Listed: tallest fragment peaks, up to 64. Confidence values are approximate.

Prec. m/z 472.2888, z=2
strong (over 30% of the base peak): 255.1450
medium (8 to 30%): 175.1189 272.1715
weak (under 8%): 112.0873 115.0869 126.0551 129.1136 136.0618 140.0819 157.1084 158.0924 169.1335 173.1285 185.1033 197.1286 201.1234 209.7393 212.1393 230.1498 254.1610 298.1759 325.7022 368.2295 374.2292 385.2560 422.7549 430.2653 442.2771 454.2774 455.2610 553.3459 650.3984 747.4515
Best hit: VPPPPPIAR
Posterior probability: 0.50
Other candidates: VPPPPLAPR 0.35
Different peptides fit this precursor.
Observed mass: 942.563 Da
Peak assignments for the first candidate: 175.1189 = y1, 747.4515 = y7, 158.0924 = y1-NH3, 112.0873 = imm. R-NH3, 169.1335 = a2, 650.3984 = y6, 374.2292 = y7²⁺, 422.7549 = y8²⁺, 197.1286 = b2, 157.1084 = y1-H2O, 325.7022 = y6²⁺, 129.1136 = imm. R, 553.3459 = y5

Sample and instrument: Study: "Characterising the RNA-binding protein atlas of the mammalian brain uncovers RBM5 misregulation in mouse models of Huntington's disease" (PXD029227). Sample: Mus musculus. The protein sample was treated with trypsin for digestion. Which fragmentation method? HCD.